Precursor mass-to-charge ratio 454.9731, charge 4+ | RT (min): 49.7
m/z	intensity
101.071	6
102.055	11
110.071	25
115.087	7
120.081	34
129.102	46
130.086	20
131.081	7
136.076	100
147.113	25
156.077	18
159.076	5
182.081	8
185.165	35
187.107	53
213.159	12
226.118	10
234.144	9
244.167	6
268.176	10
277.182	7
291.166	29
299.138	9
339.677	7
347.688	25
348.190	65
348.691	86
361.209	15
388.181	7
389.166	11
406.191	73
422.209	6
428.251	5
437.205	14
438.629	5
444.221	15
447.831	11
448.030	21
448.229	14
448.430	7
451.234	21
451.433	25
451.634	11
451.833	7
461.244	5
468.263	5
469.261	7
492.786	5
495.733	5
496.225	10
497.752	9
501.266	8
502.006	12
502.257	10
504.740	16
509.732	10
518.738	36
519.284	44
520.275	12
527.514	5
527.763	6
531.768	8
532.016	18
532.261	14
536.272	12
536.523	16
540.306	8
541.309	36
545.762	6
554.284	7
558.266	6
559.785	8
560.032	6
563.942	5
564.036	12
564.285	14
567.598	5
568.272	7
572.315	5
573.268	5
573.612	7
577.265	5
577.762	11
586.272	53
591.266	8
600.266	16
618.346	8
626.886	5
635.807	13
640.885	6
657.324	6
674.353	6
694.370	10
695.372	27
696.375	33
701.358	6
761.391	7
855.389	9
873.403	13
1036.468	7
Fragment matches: 147.113: y1 +K, 234.144: y2 +S, 291.166: y3 +G, 406.191: y4 +N(+0.98), 618.346: y6 +VL, 444.221: b4, 572.315: b5 +K, 701.358: b6 +E, 873.403: b8 +GD, 437.205: b8^2+, 1036.468: b9 +Y, 518.738: b9^2+, 600.266: b10^2+ +Y, 129.102: y1-H2O, 130.086: y1-NH3, 388.181: y4-H2O, 389.166: y4-NH3, 501.266: y5-H2O, 855.389: b8-H2O, 509.732: b9-H2O^2+, 591.266: b10-H2O^2+, 102.055: immonium E, 136.076: immonium Y
Top candidate: TRADKEGDYYVLN(+0.98)GSK, firm, 99%
Modified residues: deamidation on N13; Calculated mass: 1815.8639 Da; Error: -0.3 ppm; Observed mass: 1815.863 Da; Order not shown by the fragments: T1-D4, G7-D8, V11-L12

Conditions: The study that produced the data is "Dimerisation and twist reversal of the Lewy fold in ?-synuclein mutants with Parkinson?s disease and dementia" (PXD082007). Sample source (organism): Homo sapiens. Proteolysis was carried out with trypsin. Note that fragmentation was by HCD.